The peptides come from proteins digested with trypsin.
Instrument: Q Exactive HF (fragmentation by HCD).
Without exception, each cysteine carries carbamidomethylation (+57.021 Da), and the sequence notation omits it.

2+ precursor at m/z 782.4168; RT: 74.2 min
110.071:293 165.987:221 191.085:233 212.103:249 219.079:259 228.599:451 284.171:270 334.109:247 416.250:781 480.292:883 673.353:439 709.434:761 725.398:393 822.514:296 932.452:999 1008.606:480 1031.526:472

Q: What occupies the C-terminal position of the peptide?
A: K = lysine.

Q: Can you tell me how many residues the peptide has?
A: 13 amino acid residues.

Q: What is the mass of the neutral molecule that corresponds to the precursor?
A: Result 1562.819 Da; calc: (m/z − 1.00728) × 2.

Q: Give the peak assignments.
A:
y2	284.171
y4	480.292
y6	709.434
y7	822.514
y8	1008.606
y12^2	725.398
b2	212.103
immonium H	110.071

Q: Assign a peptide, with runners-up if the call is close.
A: NPDTQWITKPVHK - 0.99
Apparently also in the isolation window: M(+15.99)ADEAVCVGEAPTAK [z=2] - b2 219.079, b3 334.109, y4 416.250, y7 673.353, y9 932.452